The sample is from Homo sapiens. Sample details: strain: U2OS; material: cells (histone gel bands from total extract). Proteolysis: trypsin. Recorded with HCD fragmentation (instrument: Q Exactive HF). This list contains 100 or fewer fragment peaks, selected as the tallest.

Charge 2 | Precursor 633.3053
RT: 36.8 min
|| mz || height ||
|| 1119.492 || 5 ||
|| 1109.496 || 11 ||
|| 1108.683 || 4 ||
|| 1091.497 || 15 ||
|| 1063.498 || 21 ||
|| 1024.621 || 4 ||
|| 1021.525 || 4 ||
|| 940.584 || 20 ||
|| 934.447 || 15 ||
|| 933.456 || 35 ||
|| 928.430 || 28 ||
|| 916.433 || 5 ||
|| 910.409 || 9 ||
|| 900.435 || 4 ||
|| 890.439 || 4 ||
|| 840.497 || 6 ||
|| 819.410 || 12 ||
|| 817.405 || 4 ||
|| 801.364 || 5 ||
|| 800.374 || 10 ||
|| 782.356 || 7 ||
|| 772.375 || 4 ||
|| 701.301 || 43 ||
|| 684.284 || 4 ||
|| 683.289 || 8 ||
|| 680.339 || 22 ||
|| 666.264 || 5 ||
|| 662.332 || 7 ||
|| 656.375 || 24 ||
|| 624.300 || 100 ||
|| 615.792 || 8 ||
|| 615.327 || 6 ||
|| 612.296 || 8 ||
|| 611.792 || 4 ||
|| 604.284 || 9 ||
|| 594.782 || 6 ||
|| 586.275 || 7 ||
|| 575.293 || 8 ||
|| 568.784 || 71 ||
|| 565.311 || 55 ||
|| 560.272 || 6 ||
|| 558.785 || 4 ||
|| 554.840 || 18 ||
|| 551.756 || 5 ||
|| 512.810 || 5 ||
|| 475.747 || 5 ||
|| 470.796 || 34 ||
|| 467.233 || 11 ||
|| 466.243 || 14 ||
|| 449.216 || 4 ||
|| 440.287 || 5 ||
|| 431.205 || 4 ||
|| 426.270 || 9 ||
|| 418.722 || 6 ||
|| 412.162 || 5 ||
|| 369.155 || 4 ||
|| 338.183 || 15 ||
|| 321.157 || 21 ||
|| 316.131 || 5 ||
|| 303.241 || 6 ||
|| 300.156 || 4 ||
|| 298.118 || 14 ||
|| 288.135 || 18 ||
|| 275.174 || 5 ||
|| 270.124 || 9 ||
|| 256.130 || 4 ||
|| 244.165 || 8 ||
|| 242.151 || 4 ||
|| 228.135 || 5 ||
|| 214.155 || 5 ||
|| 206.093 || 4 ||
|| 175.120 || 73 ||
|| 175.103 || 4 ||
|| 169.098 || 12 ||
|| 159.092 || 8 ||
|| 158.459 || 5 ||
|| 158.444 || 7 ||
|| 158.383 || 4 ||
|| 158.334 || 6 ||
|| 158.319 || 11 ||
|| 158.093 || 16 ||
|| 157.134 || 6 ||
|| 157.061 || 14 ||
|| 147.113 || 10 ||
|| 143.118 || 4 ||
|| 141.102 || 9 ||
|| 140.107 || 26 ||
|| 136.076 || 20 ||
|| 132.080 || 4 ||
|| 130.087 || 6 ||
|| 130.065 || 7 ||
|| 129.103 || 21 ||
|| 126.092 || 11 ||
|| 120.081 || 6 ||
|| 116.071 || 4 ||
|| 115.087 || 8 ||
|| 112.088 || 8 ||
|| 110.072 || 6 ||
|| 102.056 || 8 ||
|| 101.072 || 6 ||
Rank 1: EWNRDVQYR, 99%
Mods: none | Formula: C55H80N18O17 | Theoretical neutral mass: 1264.5949 Da | Error: +0.9 ppm | Intensity explained: 59% | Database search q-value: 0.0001 | Source protein: Signal recognition particle 19 kDa protein (SRP19, P09132) | Organism: Homo sapiens | Precursor neutral mass: 1264.596 Da | Order taken from the database: none
Peak assignments: 175.120 (y(1) +R) | 338.183 (y(2) +Y) | 466.243 (y(3) +Q) | 565.311 (y(4) +V) | 680.339 (y(5) +D) | 418.722 (y(6)^2 +R) | 475.747 (y(7)^2 +N) | 568.784 (y(8)^2 +W) | 316.131 (b(2) +EW) | 586.275 (b(4) +NR) | 701.301 (b(5) +D) | 800.374 (b(6) +V) | 928.430 (b(7) +Q) | 1091.497 (b(8) +Y) | 158.093 (y(1)-NH3) | 321.157 (y(2)-NH3) | 449.216 (y(3)-NH3) | 662.332 (y(5)-H2O) | 819.410 (y(6)-NH3) | 933.456 (y(7)-NH3) | 467.233 (y(7)-NH3^2) | 560.272 (y(8)-NH3^2) | 298.118 (b(2)-H2O) | 412.162 (b(3)-H2O) | 683.289 (b(5)-H2O) | 782.356 (b(6)-H2O) | 102.056 (a(1)) | 288.135 (a(2)) | 772.375 (a(6)) | 900.435 (a(7)) | 1063.498 (a(8)) | 624.300 (precursor-H2O^2) | 228.135 (internal VQ) | 101.072 (imm Q) | 112.088 (imm R-NH3) | 136.076 (imm Y) | 159.092 (imm W)